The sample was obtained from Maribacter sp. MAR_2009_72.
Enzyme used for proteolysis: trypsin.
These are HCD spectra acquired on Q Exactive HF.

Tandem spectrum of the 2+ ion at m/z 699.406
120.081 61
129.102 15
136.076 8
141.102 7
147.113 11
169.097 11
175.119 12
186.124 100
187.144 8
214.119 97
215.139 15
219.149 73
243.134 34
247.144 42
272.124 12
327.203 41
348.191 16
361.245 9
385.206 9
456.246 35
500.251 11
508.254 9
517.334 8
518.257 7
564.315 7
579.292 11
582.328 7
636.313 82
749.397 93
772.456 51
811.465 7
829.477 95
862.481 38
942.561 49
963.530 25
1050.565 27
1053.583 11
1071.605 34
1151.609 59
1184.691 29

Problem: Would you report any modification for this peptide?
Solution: No reportable modification.

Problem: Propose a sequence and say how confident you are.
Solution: NVIEIGPGTGVLTK
How sure: 99%

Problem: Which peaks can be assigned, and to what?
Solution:
| m/z | ion |
|---|---|
| 186.124 | a2+ |
| 214.119 | b2+ |
| 829.477 | y9+ |
| 772.456 | y8+ |
| 942.561 | y10+ |
| 327.203 | b3+ |
| 456.246 | b4+ |
| 243.134 | int(IE) |
| 1071.605 | y11+ |
| 1184.691 | y12+ |
| 129.102 | y1-H2O+ |
| 215.139 | int(LT) |
| 147.113 | y1+ |
| 361.245 | y3+ |
| 517.334 | y5+ |
| 187.144 | int(LT-CO) |
| 811.465 | y9-H2O+ |
Further peaks fit a co-eluting peptide: FVTSTIIGATTMR (2+), giving y1+ 175.119, b2+ 247.144, b3+ 348.191, y4+ 508.254, y5+ 579.292, y6+ 636.313, y7+ 749.397, y8+ 862.481, y9+ 963.530, y10+ 1050.565, y11+ 1151.609